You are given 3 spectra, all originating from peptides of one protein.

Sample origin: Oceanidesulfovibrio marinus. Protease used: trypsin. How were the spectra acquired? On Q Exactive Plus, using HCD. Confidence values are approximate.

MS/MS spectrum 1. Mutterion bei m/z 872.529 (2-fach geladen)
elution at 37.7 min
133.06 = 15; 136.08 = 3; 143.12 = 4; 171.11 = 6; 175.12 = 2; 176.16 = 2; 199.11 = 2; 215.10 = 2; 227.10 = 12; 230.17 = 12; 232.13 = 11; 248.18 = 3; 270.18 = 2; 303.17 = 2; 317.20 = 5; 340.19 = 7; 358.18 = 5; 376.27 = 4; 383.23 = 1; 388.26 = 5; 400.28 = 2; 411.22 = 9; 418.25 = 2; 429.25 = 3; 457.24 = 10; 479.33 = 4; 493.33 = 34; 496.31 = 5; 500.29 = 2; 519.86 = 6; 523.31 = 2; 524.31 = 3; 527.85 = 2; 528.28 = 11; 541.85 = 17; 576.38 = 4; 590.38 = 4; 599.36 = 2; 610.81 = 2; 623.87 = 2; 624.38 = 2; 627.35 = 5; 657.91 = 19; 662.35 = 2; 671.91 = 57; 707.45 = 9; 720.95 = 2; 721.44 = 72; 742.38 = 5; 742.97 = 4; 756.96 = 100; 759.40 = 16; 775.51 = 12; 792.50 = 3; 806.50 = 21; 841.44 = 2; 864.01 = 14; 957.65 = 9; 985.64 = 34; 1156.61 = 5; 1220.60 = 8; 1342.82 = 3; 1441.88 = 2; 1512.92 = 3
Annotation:
m/z 133.06: y1 +N
m/z 232.13: y2 +V
m/z 303.17: y3 +A
m/z 662.35: y6 +PYV
m/z 759.40: y7 +P
m/z 317.20: b1 +(tmt)-S
m/z 418.25: b2 +T
m/z 775.51: b3 +K(tmt)
m/z 985.64: b5 +PL
m/z 541.85: b6++ +P
m/z 590.38: b7++ +P
m/z 1342.82: b8 +Y
m/z 671.91: b8++
m/z 1441.88: b9 +V
m/z 721.44: b9++
m/z 1512.92: b10 +A
m/z 756.96: b10++
m/z 806.50: b11++ +V
m/z 215.10: y2-NH3
m/z 742.38: y7-NH3
m/z 957.65: a5
m/z 864.01: precursor-NH3++
m/z 143.12: int. VA-CO
m/z 171.11: int. VA
m/z 270.18: int. VAV
m/z 358.18: int. PPY
m/z 457.24: int. PPYV
m/z 528.28: int. PPYVA
m/z 627.35: int. PPYVAV
m/z 136.08: imm Y
m/z 230.17: tag ion
Peptide: (tmt)-STK(tmt)PLPPYVAVN (high)

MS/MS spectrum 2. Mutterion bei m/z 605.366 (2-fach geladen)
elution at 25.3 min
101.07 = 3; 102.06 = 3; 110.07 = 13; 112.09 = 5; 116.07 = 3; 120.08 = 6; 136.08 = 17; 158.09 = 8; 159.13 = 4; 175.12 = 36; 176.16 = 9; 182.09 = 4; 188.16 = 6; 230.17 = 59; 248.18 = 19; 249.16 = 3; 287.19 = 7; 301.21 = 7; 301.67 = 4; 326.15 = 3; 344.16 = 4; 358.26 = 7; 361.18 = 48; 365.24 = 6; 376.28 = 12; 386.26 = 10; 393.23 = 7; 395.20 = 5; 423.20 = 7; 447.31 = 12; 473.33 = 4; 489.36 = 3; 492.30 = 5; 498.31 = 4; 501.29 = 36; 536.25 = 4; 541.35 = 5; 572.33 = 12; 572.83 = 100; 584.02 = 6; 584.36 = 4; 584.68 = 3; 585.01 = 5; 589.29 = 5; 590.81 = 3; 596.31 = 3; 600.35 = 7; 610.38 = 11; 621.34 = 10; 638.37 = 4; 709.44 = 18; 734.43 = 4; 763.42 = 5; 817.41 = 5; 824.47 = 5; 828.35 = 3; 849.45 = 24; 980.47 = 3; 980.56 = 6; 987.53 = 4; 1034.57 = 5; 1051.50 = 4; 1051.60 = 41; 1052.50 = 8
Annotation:
m/z 447.31: y2 +K(tmt)A
m/z 610.38: y3 +Y
m/z 709.44: y4 +V
m/z 824.47: y5 +D
m/z 287.19: b1 +(tmt)-G
m/z 386.26: b2 +V
m/z 501.29: b3 +D
m/z 600.35: b4 +V
m/z 763.42: b5 +Y
m/z 358.26: a2
m/z 136.08: imm Y
m/z 230.17: tag ion
Peptide: (tmt)-GVDVYK(tmt)A (high)

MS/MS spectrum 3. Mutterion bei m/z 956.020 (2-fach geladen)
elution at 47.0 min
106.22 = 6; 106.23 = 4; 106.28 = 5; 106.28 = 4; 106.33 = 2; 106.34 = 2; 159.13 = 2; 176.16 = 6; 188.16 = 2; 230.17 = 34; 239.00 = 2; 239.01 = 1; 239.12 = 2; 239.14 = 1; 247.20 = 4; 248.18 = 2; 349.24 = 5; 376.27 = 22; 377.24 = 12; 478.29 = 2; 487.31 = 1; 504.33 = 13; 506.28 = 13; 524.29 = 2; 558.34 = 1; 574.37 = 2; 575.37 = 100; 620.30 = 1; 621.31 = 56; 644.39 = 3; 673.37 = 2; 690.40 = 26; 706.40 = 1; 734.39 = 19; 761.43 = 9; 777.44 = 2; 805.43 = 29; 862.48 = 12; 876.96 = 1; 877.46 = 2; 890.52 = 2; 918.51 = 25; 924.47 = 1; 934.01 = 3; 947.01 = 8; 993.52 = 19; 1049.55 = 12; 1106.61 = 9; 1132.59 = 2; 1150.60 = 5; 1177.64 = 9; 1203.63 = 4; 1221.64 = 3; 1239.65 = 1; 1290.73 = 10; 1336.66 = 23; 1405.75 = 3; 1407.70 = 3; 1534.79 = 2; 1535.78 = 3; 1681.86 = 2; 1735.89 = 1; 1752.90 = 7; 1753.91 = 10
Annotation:
m/z 376.27: y1 +K(tmt)
m/z 504.33: y2 +Q
m/z 575.37: y3 +A
m/z 690.40: y4 +N(deam)
m/z 761.43: y5 +A
m/z 862.48: y6 +T
m/z 993.52: y7 +M
m/z 1106.61: y8 +I
m/z 1177.64: y9 +A
m/z 1290.73: y10 +I
m/z 1405.75: y11 +D
m/z 1534.79: y12 +E
m/z 377.24: b1 +(tmt)-F
m/z 506.28: b2 +E
m/z 621.31: b3 +D
m/z 734.39: b4 +I
m/z 805.43: b5 +A
m/z 918.51: b6 +I
m/z 1049.55: b7 +M
m/z 1150.60: b8 +T
m/z 1221.64: b9 +A
m/z 1336.66: b10 +N(deam)
m/z 1407.70: b11 +A
m/z 487.31: y2-NH3
m/z 558.34: y3-NH3
m/z 673.37: y4-NH3
m/z 1132.59: b8-H2O
m/z 1203.63: b9-H2O
m/z 349.24: a1
m/z 478.29: a2
m/z 706.40: a4
m/z 777.44: a5
m/z 890.52: a6
m/z 947.01: precursor-H2O++
m/z 230.17: tag ion
Peptide: (tmt)-FEDIAIMTAN(deam)AQK(tmt) (high)

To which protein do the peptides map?
Iron-containing alcohol dehydrogenase (DQK91_21595, A0A6P1Z9T4).

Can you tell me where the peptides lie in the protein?
GVDVYKA (84-90), STKPLPPYVAVN (130-141), FEDIAIMTANAQK (357-369).

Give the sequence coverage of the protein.
The covered part amounts to 32 of 393 residues (8%).